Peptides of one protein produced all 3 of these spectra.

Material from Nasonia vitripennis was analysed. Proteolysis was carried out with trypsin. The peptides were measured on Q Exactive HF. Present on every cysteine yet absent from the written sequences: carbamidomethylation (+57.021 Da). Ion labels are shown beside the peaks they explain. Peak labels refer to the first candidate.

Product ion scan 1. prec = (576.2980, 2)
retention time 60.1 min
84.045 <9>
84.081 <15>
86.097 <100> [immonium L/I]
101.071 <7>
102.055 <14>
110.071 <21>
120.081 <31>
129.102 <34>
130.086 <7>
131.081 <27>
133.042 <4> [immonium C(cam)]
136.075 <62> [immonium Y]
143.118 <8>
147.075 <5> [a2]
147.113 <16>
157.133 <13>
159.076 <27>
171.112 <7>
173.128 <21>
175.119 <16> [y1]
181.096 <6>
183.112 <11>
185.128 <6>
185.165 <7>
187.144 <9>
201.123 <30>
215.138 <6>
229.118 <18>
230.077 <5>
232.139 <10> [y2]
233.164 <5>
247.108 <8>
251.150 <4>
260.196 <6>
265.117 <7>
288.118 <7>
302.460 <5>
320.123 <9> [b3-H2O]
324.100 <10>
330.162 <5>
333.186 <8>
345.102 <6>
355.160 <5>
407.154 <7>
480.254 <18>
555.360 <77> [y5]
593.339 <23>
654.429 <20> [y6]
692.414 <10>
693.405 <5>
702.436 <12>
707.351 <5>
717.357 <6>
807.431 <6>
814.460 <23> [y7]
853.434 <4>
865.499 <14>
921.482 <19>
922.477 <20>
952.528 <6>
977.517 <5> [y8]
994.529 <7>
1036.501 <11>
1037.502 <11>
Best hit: SSYCVPILGR
Confidence: firm, 99%
Lower-ranked matches: nothing close
Probable second peptide in the scan: LDGGDVLFTGR/2 at m/z 575.30, with 229.12 = b2 | 333.19 = y3 | 480.25 = y4 | 593.34 = y5 | 807.43 = y7 | 921.48 = y9 | 1036.50 = y10

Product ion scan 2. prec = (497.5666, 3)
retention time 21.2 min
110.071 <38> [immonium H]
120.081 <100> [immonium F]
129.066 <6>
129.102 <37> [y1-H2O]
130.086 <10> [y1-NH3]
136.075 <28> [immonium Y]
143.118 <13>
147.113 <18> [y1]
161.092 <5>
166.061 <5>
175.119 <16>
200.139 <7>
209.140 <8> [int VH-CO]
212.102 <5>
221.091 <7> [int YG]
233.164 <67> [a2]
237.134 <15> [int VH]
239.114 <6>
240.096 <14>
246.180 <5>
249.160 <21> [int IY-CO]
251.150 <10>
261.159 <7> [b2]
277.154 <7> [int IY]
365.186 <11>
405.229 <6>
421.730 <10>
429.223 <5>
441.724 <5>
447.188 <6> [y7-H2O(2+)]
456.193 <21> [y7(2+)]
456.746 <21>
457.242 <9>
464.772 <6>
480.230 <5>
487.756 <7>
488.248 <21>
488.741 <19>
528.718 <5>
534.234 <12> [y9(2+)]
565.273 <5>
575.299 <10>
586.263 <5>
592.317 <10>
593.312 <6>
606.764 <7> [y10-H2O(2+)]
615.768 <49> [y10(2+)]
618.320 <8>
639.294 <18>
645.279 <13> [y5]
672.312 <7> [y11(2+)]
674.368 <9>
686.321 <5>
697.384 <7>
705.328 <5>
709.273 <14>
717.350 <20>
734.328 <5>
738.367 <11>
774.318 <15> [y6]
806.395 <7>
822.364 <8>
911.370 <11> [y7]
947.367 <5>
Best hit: FIYGVHESNCHK
Confidence: firm, 99%
Lower-ranked matches: nothing close

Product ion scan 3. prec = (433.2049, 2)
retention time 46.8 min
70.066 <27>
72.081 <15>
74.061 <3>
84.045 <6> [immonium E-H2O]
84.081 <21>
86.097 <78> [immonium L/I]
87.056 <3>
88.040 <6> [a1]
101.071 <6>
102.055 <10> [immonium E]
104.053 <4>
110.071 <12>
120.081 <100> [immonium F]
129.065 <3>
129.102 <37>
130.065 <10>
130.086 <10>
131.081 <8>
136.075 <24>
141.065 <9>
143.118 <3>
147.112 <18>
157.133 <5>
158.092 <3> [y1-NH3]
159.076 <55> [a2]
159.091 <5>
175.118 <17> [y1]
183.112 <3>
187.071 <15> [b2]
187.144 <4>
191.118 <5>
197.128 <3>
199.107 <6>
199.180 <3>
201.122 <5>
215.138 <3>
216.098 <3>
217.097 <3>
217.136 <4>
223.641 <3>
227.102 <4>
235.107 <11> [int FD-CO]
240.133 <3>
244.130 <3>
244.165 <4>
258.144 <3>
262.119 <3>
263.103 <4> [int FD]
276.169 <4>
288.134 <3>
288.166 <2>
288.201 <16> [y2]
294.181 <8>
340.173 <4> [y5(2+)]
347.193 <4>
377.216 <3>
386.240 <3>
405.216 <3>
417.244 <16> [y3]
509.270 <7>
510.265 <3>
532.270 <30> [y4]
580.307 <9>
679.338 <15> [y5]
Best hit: DAFDEIR
Confidence: firm, 99%
Lower-ranked matches: nothing close

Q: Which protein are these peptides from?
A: GPR158/179 extracellular domain-containing protein (100118177, A0A7M7G419).

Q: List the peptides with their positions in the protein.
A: DAFDEIR (47-53), FIYGVHESNCHK (467-478), SSYCVPILGR (731-740).

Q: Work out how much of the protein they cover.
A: Out of 819 residues, 29; that is 4%.